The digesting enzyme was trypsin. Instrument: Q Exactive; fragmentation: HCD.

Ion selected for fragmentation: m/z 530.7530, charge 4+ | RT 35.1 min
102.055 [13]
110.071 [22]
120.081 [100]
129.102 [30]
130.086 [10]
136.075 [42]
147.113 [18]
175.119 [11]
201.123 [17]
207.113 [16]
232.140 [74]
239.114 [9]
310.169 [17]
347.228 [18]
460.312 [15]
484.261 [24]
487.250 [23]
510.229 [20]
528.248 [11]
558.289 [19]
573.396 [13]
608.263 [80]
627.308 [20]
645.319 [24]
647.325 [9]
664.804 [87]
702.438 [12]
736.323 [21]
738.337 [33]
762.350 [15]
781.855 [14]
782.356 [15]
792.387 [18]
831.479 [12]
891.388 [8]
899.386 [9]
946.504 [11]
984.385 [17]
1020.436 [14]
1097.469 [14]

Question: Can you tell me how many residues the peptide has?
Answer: It has 18 residues.

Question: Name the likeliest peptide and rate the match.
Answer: KETGAASFLC[+57.0215]RYPEYDGR
How sure: very strong, 99%

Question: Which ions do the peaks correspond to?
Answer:
175.119	y1
232.140	y2
510.229	y4
736.323	y6
899.386	y7
528.248	y8²⁺
608.263	y9²⁺
664.804	y10²⁺
738.337	y11²⁺
781.855	y12²⁺
487.250	b5
558.289	b6
645.319	b7
792.387	b8
627.308	b7-H2O
102.055	imm E
120.081	imm F
136.075	imm Y
782.356	y12²⁺ 13C

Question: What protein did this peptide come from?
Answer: Tripeptidyl-peptidase 2 (TPP2, P29144), residues 19 to 36.

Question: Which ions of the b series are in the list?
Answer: b5, b6, b7 and b8.

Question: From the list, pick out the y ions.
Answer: y1, y2, y4, y6, y7, y8, y9, y10, y11 and y12.

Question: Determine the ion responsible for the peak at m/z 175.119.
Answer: m/z 175.119: y1, the last residue (R), charge 1+.